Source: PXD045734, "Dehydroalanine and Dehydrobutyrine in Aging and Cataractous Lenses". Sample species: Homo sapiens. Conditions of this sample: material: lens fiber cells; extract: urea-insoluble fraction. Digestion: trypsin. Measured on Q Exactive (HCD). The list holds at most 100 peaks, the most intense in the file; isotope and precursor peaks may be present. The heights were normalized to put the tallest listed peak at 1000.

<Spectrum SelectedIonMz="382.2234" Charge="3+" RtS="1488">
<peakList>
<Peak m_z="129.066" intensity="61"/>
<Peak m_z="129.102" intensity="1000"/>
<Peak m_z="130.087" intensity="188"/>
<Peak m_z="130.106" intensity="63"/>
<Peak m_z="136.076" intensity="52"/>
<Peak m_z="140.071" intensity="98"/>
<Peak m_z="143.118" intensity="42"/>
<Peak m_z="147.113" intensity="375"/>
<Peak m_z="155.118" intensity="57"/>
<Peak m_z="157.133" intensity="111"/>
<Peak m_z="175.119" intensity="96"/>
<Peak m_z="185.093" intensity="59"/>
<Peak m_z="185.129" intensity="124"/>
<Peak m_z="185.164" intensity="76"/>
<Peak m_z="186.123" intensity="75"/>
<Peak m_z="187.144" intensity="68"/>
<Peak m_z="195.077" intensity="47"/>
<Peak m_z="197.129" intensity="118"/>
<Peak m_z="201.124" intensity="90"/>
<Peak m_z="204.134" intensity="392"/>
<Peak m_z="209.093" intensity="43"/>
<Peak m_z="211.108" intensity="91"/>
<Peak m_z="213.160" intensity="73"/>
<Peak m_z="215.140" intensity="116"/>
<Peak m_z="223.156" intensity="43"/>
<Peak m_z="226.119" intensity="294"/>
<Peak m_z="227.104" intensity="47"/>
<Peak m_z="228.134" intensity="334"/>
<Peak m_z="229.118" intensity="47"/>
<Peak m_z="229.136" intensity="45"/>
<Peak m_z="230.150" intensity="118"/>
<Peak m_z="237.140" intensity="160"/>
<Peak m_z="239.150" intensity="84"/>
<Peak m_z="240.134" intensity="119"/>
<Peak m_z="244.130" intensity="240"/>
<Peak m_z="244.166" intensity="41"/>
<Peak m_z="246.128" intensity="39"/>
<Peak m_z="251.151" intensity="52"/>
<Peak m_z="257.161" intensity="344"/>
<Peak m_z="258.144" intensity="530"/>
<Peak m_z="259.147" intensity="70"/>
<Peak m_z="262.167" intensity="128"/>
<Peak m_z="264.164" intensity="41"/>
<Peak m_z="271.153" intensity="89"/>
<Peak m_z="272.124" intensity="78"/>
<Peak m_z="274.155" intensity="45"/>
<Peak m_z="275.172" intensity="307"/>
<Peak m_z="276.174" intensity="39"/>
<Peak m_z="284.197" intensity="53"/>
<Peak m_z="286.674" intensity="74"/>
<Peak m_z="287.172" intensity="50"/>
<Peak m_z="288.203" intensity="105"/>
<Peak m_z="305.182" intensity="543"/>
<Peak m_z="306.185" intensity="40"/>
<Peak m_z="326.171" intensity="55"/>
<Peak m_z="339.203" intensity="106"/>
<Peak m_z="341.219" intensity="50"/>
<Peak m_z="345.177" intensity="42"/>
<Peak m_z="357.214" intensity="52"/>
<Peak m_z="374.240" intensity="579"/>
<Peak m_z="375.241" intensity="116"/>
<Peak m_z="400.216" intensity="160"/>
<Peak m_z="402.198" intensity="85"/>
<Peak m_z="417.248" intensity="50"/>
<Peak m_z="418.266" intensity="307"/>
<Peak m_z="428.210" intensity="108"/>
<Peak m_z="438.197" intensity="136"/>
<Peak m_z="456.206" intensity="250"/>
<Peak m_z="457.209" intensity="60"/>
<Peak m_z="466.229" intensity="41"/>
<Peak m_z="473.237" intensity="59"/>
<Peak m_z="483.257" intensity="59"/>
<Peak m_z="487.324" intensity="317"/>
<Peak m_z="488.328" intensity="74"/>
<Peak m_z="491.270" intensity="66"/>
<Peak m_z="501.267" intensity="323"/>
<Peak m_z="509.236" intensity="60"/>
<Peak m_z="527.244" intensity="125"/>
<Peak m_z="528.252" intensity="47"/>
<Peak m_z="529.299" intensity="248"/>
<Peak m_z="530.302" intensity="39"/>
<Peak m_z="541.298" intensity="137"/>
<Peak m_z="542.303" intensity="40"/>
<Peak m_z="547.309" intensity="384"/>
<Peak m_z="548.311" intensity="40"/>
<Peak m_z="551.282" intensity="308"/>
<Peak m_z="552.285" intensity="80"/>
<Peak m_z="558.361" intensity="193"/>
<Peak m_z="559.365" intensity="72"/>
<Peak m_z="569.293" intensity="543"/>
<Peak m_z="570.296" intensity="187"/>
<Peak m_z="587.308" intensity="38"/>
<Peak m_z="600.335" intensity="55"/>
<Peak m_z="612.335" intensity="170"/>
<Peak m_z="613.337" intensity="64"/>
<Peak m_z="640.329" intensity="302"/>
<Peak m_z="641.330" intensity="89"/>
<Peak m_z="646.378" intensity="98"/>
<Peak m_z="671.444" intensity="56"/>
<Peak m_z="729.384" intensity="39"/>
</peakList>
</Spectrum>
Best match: ETDKIAIVQK
How sure: confident
PTMs: none | Precursor mass error: -1.4 ppm | Intensity explained: 43% | Bonds covered: 6 of 9 | Taxon: Homo sapiens | Observed mass: 1143.648 Da
Marked peaks: 147.113: y1; 275.172: y2; 374.240: y3; 487.324: y4; 244.166: y4^2; 558.361: y5; 671.444: y6; 587.308: b5; 129.102: y1-H2O; 130.087: y1-NH3; 257.161: y2-H2O; 258.144: y2-NH3; 357.214: y3-NH3; 456.206: b4-H2O; 569.293: b5-H2O; 640.329: b6-H2O; 491.270: b9-NH3^2; 284.197: internal AIV; 341.219: internal IVQ; 345.177: internal TDK; 130.106: y1-H2O M+1; 259.147: y2-NH3 M+1; 276.174: y2 M+1; 375.241: y3 M+1; 457.209: b4-H2O M+1; 488.328: y4 M+1; 559.365: y5 M+1; 570.296: b5-H2O M+1; 641.330: b6-H2O M+1